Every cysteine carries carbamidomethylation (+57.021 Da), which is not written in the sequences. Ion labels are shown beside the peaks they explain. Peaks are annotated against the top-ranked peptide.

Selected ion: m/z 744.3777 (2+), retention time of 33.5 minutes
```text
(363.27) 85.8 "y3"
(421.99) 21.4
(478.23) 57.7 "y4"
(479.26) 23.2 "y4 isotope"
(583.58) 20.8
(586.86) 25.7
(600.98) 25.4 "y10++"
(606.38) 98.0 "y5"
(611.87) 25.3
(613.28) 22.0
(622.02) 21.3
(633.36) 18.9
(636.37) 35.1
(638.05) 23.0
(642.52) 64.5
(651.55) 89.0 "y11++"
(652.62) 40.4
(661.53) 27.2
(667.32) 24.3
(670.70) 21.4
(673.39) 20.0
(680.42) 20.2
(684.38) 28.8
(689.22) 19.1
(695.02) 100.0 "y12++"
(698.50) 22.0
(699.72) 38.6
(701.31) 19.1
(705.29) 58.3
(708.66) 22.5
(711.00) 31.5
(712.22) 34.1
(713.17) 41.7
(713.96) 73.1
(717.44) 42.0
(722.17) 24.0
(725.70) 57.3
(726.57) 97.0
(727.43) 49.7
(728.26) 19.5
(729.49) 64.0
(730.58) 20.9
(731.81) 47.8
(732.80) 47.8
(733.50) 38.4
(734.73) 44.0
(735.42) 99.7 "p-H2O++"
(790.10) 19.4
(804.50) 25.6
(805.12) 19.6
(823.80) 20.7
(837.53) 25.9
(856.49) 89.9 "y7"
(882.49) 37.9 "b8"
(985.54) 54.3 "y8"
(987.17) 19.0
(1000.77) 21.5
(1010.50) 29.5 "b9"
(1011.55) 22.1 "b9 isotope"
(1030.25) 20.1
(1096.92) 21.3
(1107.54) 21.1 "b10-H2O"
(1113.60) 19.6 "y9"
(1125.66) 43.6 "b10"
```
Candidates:
1) VSTSQELHKDTSR: 99%
Modified residues: none
Theoretical neutral mass: 1486.7376 Da
Precursor mass error: +2.2 ppm
Matched intensity: 36%
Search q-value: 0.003

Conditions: Material from Canis lupus familiaris was analysed. The sample: strain: MDCK; material: extracellular vesicles from conditioned medium; medium: MEM with 5% exosome-depleted FBS; extract: ultracentrifugation pellet, tryptic digest. Proteins were cut into peptides with trypsin. The peptides were measured on LTQ Orbitrap Elite. MS2 resolution: low (0.5 m/z tolerance).